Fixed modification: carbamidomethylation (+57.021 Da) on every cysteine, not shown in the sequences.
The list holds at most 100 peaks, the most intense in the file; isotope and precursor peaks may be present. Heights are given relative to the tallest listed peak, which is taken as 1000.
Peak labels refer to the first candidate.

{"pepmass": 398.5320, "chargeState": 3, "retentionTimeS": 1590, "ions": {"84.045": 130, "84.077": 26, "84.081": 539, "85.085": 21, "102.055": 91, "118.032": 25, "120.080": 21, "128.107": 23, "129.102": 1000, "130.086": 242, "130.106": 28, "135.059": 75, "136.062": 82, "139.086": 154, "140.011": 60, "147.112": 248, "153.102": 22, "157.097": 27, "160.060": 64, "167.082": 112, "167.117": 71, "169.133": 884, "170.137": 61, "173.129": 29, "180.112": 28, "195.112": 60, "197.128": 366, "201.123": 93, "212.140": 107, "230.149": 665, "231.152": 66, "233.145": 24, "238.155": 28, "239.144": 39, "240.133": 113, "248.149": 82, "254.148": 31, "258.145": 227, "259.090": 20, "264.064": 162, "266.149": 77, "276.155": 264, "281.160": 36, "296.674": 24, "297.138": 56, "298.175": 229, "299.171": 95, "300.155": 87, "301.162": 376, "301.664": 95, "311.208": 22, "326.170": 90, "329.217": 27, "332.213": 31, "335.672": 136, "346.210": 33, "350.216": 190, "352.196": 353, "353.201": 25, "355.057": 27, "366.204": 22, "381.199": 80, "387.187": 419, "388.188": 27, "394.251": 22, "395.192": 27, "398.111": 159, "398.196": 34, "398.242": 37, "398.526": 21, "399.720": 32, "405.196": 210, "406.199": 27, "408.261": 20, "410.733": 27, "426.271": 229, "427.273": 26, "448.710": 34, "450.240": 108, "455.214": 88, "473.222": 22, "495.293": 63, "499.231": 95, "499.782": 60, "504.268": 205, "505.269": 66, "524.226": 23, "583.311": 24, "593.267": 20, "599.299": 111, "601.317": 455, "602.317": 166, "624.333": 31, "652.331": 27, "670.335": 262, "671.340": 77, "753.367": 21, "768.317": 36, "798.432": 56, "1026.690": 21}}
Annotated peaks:
- y(1)+ +K, 147.112
- y(2)+ +E, 276.155
- y(3)+ +E, 405.196
- y(4)+ +V, 504.268
- y(5)+ +P, 601.317
- y(5)++, 301.162
- y(6)+ +S[+79.9663], 768.317
- y(7)++ +K, 448.710
- y(8)++ +T, 499.231
- b(2)+ +PV, 197.128
- b(3)+ +T, 298.175
- b(4)+ +K, 426.271
- b(5)+ +S[+79.9663], 593.267
- b(5)++, 297.138
- y(1)-H2O+, 129.102
- y(1)-NH3+, 130.086
- y(2)-H2O+, 258.145
- y(3)-H2O+, 387.187
- y(5)-H2O+, 583.311
- y(6)-H3PO4+, 670.335
- y(6)-H3PO4++, 335.672
- y(7)-H3PO4+, 798.432
- y(8)-H3PO4++, 450.240
- y(9)-H3PO4++, 499.782
- b(4)-H2O+, 408.261
- b(5)-H3PO4+, 495.293
- b(5)-H3PO4++, 248.149
- b(6)-H3PO4++, 296.674
- b(7)-H3PO4++, 346.210
- b(8)-H3PO4++, 410.733
- a(2)+, 169.133
- internal VT-CO, 173.129
- internal VT, 201.123
- internal TK-H2O, 212.140
- internal TK, 230.149
- internal EE, 259.090
- internal VTK-H2O, 311.208
- internal PVE, 326.170
- internal VTK, 329.217
- internal PVEE, 455.214
- imm. E-H2O, 84.045
- imm. K-NH3, 84.081
- imm. E, 102.055
- imm. K-NH3 iso1, 85.085
- y(1)-H2O+ iso1, 130.106
- a(2)+ iso1, 170.137
- internal TK iso1, 231.152
- y(5)++ iso1, 301.664
- y(3)-H2O+ iso1, 388.188
- y(3)+ iso1, 406.199
- b(4)+ iso1, 427.273
- y(4)+ iso1, 505.269
- y(5)+ iso1, 602.317
- y(6)-H3PO4+ iso1, 671.340
Peptide: PVTKS[+79.9663]PVEEK
Assignment confidence: high, 99%
Mods: phosphorylation on S5 | Calculated mass: 1192.5741 Da | Matched intensity: 76% | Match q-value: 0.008 | Measured neutral mass: 1192.574 Da | Residues whose order the peaks leave open: P1-V2

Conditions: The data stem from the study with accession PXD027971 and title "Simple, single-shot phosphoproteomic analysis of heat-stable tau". The study's record names Macaca mulatta and Rattus norvegicus. Recorded for this sample: material: dorsolateral prefrontal cortex; time: 7 years of age; age group: young; extract: heat-stable fraction, TiO2 phosphopeptide enrichment. The proteins had been digested by trypsin. Tandem mass spectra were obtained on Q Exactive.